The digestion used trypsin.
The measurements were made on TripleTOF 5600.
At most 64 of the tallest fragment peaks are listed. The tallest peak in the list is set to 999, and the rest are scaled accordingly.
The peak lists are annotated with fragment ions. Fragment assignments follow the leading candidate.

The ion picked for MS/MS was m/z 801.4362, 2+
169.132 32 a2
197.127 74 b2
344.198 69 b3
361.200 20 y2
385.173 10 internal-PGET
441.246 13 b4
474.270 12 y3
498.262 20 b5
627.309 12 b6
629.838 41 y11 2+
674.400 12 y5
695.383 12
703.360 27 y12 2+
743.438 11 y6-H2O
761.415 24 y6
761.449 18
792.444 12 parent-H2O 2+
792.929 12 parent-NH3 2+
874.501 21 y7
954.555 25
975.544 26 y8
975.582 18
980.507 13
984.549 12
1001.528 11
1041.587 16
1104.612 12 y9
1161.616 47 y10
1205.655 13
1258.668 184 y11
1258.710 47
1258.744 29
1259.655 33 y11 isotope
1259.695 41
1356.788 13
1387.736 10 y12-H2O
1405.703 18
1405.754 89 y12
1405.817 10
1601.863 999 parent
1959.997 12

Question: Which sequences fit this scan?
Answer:
* PVFPGETLSTVIWR (0.99)